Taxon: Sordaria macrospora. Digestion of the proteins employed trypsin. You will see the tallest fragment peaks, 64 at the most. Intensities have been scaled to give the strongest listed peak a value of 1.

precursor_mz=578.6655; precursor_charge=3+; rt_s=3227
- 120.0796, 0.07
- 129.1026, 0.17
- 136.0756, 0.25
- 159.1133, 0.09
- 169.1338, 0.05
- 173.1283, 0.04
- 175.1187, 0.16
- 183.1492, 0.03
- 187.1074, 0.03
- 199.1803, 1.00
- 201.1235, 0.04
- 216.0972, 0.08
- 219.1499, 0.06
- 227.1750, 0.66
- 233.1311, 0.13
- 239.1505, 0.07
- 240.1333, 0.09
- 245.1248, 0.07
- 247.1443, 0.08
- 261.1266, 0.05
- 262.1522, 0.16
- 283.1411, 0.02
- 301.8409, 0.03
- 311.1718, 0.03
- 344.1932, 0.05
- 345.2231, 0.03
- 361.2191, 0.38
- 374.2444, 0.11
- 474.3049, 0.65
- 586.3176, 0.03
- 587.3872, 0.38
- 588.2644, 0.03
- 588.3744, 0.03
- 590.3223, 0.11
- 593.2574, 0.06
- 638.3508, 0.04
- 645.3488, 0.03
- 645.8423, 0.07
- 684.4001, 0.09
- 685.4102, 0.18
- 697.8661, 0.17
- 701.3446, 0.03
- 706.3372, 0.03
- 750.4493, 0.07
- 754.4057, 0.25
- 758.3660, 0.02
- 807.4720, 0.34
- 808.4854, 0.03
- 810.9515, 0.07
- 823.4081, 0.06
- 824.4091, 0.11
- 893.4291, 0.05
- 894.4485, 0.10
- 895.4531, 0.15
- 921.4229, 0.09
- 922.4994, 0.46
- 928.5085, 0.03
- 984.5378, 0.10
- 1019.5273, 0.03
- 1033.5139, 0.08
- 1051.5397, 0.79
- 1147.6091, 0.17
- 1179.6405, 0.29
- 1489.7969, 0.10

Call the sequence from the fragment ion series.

The precursor sits at m/z 578.6655 with charge 3+, so the neutral mass is 1732.975 Da.

y ions, from the C-terminus, starting at water plus a proton (19.018):
y1 175.1187: +156.1009 = R
y2 262.1522: +87.0335 = S
y3 361.2191: +99.0669 = V
y4 474.3049: +113.0858 = L/I
y5 587.3872: +113.0823 = L/I
y6 750.4493: +163.0621 = Y
y7 807.4720: +57.0227 = G
y8 922.4994: +115.0274 = D
y9 1051.5397: +129.0403 = E
y10 1179.6405: +128.1008 = K
From the final y ion to the full peptide (MH+): 554.34 = a gap, not read here

b fragments, read from the N-terminus, starting with one proton (1.007):
b2 227.1750: +226.1677 = perhaps L/I + L/I
b 984.5378: +757.3628 = a gap, not read here
b 1147.6091: +163.0713 = Y

Given the precursor mass, the b ion at 227.1750 and the y ion at 1179.6405 break bonds that are 328.17 apart: a gap, not read here

Putting the steps together: <gap 226.1677><gap 328.17>KEDGYLLVSR. This is not a full sequence. I and L are not distinguished.

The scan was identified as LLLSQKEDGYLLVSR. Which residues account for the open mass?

The gap of 226.1677 is LL, calculated 226.168.
The gap of 328.17 is LSQ, calculated 328.175.
The whole peptide comes to 1732.972 Da, against 1732.975 measured.

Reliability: 99%
Matched peaks: 136.0756: imm Y; 159.1133: VS-CO internal; 173.1283: LS-CO internal; 175.1187: y1; 187.1074: VS internal; 199.1803: a2; 201.1235: LS internal; 216.0972: SQ internal; 227.1750: b2; 245.1248: y2-NH3; 262.1522: y2; 344.1932: y3-NH3; 361.2191: y3; 474.3049: y4; 587.3872: y5; 590.3223: y10^2+; 645.3488: y11-H2O^2+; 645.8423: y11-NH3^2+; 697.8661: y12^2+; 750.4493: y6; 754.4057: y13^2+; 807.4720: y7; 810.9515: y14^2+; 922.4994: y8; 984.5378: b9; 1051.5397: y9; 1147.6091: b10; 1179.6405: y10; 1489.7969: y13-H2O